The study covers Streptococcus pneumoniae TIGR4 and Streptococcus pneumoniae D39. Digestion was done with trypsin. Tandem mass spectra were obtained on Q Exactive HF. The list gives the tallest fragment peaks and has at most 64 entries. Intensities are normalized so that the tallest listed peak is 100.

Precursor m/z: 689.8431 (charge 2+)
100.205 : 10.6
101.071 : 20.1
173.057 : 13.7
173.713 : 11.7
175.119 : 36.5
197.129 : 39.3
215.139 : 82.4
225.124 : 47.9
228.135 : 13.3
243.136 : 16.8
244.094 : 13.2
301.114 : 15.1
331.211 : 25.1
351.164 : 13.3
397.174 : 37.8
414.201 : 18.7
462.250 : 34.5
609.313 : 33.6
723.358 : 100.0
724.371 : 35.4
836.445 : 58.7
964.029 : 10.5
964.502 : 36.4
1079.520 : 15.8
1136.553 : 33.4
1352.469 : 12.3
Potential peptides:
1. ELGDQINFMGVR [99%]
Elemental formula: C59H95N17O19S
Mass error: +0.4 ppm
Intensity explained: 83%
Backbone bonds with an ion: 9 of 11
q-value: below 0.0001
Organism: Streptococcus pneumoniae
Order not fixed by the main ion series: E1-L2, G10-V11
Fragment annotation:
y1	175.119
y3	331.211
y4	462.250
y5	609.313
y6	723.358
y7	836.445
y8	964.502
y9	1079.520
y10	1136.553
b2	243.136
b2-H2O	225.124
b4-H2O	397.174
a2	215.139
int. GD	173.057
int. IN	228.135
int. DQ	244.094
int. GDQ	301.114
int. LGDQ	414.201
imm Q	101.071